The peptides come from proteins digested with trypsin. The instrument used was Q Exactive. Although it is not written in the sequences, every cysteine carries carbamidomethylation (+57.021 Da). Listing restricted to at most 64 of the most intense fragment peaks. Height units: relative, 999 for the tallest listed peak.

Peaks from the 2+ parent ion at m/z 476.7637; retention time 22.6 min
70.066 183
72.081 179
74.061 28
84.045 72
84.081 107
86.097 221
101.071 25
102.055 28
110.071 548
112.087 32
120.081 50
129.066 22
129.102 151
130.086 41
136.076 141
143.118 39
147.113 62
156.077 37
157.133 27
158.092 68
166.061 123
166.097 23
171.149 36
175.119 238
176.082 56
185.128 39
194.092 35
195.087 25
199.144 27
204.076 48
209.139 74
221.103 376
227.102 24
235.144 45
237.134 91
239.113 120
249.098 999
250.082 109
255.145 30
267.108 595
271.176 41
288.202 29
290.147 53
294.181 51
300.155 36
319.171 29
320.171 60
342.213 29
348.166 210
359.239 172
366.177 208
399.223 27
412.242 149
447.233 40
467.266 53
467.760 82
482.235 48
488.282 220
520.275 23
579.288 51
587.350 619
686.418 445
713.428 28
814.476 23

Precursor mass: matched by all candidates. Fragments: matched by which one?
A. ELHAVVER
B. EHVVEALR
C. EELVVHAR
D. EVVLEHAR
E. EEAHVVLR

Choice B, EHVVEALR. Tally of matched b and y ions: 2 for A, 10 for B, 2 for C, 2 for D and 3 for E.

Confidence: 0.99
Ion assignments:
y1+	175.119
y2+	288.202
y3+	359.239
y4+	488.282
y5+	587.350
y5++	294.181
y6+	686.418
y7++	412.242
b2+	267.108
b3+	366.177
y1-NH3+	158.092
y2-NH3+	271.176
y3-NH3+	342.213
b2-H2O+	249.098
b3-H2O+	348.166
b4-H2O+	447.233
a1+	102.055
a2+	239.113
parent-H2O++	467.760
internal AL-CO	157.133
internal VV-CO	171.149
internal AL	185.128
internal VV	199.144
internal HV-CO	209.139
internal HV	237.134
internal VEA	300.155
internal VVEA	399.223
imm V	72.081
imm E-H2O	84.045
imm L/I	86.097
imm H	110.071
imm R-NH3	112.087